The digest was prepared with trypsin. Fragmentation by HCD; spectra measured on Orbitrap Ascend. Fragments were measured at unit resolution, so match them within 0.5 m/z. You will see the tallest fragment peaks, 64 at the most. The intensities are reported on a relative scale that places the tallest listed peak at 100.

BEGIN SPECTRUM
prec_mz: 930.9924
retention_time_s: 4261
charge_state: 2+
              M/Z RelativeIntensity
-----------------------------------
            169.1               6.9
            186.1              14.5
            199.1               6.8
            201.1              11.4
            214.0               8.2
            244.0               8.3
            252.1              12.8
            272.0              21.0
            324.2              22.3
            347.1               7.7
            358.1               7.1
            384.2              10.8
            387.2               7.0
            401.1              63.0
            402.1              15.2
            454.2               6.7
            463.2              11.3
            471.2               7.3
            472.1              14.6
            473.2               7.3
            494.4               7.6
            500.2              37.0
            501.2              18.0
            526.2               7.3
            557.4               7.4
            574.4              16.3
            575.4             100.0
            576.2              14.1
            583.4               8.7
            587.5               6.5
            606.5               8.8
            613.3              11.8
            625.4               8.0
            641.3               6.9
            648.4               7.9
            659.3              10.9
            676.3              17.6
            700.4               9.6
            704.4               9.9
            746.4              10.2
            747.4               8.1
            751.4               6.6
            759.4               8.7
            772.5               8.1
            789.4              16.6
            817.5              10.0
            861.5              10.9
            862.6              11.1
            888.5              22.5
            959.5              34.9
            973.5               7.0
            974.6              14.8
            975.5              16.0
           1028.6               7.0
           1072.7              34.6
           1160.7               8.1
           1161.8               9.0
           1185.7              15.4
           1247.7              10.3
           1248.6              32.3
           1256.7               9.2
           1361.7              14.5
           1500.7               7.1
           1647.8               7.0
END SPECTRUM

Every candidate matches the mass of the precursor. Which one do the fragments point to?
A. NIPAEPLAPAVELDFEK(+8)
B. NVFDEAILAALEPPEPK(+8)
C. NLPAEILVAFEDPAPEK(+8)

B
Count of matched b and y ions: 3 for A, 16 for B and 3 for C.

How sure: very strong
Fragment assignments:
| m/z | ion |
|---|---|
| 186.1 | a2 |
| 214.0 | b2 |
| 252.1 | y2 |
| 471.2 | y9-H2O(2+) |
| 557.4 | y5-H2O |
| 575.4 | y5 |
| 576.2 | y5 13C |
| 587.5 | b5-H2O |
| 648.4 | a6 |
| 659.3 | b6-NH3 |
| 676.3 | b6 |
| 704.4 | y6 |
| 751.4 | y14(2+) |
| 789.4 | b7 |
| 817.5 | y7 |
| 888.5 | y8 |
| 959.5 | y9 |
| 973.5 | b9 |
| 1072.7 | y10 |
| 1185.7 | y11 |
| 1256.7 | y12 |
| 1500.7 | y14 |
| 1647.8 | y15 |